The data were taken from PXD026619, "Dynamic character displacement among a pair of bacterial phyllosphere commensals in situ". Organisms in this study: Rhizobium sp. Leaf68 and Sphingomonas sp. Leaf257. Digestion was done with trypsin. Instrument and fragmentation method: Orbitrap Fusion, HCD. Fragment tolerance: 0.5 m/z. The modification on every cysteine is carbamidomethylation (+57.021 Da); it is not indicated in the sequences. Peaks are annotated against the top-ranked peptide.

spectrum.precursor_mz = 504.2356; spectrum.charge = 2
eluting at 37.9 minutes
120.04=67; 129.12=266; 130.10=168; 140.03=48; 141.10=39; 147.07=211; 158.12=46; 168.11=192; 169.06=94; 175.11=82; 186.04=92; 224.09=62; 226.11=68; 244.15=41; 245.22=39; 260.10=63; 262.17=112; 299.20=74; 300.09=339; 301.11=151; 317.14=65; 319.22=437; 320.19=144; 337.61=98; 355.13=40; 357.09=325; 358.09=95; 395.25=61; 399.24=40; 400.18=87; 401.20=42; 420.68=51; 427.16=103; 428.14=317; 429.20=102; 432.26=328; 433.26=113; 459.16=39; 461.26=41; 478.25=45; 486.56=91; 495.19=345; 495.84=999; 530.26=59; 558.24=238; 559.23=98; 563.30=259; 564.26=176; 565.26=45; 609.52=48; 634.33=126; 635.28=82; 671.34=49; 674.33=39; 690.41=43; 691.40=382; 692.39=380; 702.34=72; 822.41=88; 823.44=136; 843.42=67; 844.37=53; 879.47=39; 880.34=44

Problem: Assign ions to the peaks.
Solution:
147.07 y1 +K
262.17 y2 +D
319.22 y3 +G
432.26 y4 +L
563.30 y5 +M
634.33 y6 +A
691.40 y7 +G
822.41 y8 +M
879.47 y9 +G
186.04 b2 +QG
317.14 b3 +M
129.12 y1-H2O
244.15 y2-H2O
674.33 y7-NH3
168.11 b2-H2O
299.20 b3-H2O
300.09 b3-NH3
357.09 b4-NH3
427.16 b5-H2O
428.14 b5-NH3
558.24 b6-H2O
671.34 b7-H2O
843.42 b9-H2O
158.12 a2
495.19 p-H2O++
358.09 b4-NH3 isotope
429.20 b5-NH3 isotope
433.26 y4 isotope

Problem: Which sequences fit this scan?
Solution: QGMGAMLGDK (99%)